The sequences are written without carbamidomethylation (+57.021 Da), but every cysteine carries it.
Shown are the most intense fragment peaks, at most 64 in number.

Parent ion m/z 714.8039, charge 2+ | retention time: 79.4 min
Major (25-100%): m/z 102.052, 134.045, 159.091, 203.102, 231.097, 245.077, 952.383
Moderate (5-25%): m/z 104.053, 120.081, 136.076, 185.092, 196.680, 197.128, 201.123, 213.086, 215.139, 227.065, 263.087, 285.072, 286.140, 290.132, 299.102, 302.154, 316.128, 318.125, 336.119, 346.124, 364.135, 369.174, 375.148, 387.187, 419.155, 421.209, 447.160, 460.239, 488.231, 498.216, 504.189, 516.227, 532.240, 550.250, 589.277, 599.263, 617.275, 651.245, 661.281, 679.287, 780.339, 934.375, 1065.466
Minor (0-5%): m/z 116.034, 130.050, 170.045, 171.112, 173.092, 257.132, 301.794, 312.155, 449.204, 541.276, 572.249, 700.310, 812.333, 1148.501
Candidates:
- LGMWEYGDITED (confidence 99%)
Modified residues: none
Calculated monoisotopic mass: 1427.5915 Da
Precursor mass error: +1.2 ppm
Cleavages seen: 9 of 11
Species: Sordaria macrospora
Measured neutral mass: 1427.593 Da
Order taken from the database: L1-G2, G7-D8
Fragment ions: [(134.045, "y1"), (263.087, "y2"), (364.135, "y3"), (812.333, "y7"), (171.112, "b2"), (302.154, "b3"), (488.231, "b4"), (617.275, "b5"), (780.339, "b6"), (952.383, "b8"), (1065.466, "b9"), (116.034, "y1-18"), (245.077, "y2-18"), (346.124, "y3-18"), (599.263, "b5-18"), (934.375, "b8-18"), (1148.501, "b10-18"), (460.239, "a4"), (589.277, "a5"), (197.128, "int(IT-18)"), (203.102, "int(TE-28)"), (213.086, "int(TE-18)"), (215.139, "int(IT)"), (231.097, "int(TE)"), (286.140, "int(GDI)"), (290.132, "int(MW-28)"), (316.128, "int(WE)"), (318.125, "int(MW)"), (336.119, "int(YGD)"), (375.148, "int(GMW)"), (387.187, "int(GDIT)"), (449.204, "int(YGDI)"), (504.189, "int(GMWE)"), (104.053, "imm(M)"), (136.076, "imm(Y)"), (159.091, "imm(W)")]

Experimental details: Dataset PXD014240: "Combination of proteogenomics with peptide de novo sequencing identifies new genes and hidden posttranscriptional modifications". The sample comes from Sordaria macrospora. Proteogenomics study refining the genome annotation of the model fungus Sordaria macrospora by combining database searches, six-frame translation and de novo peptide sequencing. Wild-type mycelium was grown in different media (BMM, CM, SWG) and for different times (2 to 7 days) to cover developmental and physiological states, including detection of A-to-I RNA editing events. The sample: strain: R19027 (wild type); genotype: wild type; genome: PRJNA391581; material: mycelium; time: 7 days; medium: BMM liquid medium; method: trypsin digestion, pH 8. The digesting enzyme was trypsin.